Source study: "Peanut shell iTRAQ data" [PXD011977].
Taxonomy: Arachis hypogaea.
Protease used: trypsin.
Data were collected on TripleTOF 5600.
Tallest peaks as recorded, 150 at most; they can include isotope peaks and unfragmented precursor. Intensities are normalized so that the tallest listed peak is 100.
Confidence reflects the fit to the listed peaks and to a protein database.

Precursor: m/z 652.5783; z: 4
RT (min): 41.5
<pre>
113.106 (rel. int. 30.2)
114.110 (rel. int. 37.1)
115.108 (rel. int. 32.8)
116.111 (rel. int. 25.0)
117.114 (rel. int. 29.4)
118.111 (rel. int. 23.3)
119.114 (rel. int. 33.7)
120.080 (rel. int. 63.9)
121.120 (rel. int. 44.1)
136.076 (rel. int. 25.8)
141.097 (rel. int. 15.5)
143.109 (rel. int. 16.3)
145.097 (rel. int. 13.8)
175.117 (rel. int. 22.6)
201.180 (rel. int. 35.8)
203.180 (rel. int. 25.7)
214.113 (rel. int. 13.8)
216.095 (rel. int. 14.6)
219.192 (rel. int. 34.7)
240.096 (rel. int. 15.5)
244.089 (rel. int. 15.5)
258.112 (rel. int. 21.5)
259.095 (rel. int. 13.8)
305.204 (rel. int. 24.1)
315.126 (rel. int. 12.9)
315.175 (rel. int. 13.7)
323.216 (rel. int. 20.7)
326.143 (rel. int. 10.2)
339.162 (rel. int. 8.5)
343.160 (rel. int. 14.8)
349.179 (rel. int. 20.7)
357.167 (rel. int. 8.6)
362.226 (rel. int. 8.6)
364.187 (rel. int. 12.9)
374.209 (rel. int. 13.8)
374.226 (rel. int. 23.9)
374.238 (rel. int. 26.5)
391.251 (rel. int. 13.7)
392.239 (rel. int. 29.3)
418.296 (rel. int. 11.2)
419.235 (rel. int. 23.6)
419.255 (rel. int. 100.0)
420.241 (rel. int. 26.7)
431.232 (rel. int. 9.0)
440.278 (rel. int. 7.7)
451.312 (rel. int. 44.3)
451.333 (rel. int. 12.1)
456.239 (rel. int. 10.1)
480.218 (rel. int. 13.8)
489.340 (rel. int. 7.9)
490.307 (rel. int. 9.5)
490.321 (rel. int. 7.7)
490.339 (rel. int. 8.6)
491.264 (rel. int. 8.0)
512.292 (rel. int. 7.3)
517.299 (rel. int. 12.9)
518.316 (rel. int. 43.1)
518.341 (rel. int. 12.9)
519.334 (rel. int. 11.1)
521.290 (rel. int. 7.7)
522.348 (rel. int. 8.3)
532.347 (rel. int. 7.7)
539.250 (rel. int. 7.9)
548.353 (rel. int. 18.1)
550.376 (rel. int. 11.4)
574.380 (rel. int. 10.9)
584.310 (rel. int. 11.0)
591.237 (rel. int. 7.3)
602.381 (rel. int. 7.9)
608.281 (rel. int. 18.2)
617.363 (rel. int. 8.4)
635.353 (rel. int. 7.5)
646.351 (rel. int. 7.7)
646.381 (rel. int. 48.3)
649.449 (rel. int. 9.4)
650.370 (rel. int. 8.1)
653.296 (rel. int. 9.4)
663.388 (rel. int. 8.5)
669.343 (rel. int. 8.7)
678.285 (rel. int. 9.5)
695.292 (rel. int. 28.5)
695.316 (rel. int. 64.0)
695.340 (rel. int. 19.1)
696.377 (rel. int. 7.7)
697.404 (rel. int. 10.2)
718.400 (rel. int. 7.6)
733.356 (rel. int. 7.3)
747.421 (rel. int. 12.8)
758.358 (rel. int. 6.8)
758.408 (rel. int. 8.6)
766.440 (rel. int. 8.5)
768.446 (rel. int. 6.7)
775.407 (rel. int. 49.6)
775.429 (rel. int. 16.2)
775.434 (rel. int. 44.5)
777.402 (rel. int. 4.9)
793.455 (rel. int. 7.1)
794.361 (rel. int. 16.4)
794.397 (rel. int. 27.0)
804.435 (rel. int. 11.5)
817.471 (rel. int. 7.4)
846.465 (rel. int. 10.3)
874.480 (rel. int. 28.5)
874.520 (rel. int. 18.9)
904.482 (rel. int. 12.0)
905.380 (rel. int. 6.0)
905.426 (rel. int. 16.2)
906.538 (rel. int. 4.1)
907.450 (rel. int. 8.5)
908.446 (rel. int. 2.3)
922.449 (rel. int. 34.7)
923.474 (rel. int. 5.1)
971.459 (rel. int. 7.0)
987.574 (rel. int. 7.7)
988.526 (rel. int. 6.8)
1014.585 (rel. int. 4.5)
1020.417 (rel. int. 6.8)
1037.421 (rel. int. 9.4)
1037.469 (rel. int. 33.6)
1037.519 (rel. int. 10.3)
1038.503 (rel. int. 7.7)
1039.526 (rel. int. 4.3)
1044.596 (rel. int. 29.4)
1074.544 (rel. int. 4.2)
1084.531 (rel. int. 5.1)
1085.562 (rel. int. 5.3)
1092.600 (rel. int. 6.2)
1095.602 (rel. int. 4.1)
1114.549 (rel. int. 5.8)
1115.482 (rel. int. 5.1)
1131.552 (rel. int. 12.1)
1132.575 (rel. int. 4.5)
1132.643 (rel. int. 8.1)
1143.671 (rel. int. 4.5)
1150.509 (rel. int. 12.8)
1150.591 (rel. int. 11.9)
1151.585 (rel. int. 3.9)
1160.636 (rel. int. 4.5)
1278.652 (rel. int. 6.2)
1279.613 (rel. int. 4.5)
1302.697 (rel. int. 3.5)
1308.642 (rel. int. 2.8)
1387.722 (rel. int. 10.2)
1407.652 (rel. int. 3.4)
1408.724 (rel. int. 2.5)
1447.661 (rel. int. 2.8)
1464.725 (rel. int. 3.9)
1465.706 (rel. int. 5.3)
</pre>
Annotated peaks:
mz,ion
175.117,y1 +R
349.179,y3 +SS
480.218,y4 +M
608.281,y5 +Q
695.316,y6 +S
794.397,y7 +V
922.449,y8 +Q
1037.469,y9 +D
1407.652,y12 +EQL
419.255,b1 +[iTRAQ8plex]-N
518.316,b2 +V
646.381,b3 +Q
775.429,b4 +E
874.480,b5 +V
987.574,b6 +L
1044.596,b7 +G
1143.671,b8 +V
678.285,y6-NH3
905.426,y8-NH3
1447.661,y13-NH3
758.408,b4-NH3
490.321,a2
315.126,internal GEQ
343.160,internal DQV
113.106,tag reporter
114.110,tag reporter
115.108,tag reporter
116.111,tag reporter
117.114,tag reporter
118.111,tag reporter
119.114,tag reporter
121.120,tag reporter
Peptide: [iTRAQ8plex]-NVQEVLGVGEQLDQVSQMSSR
Certainty: near certain, 99%
Molecular formula: C101[13C]7H183N32[15N]O39S; Theoretical neutral mass: 2606.3277 Da; Error: -16.7 ppm; Explained intensity: 37%; Bond coverage: 17 of 20; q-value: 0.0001; Observed mass: 2606.284 Da; Order not shown by the fragments: E10-L12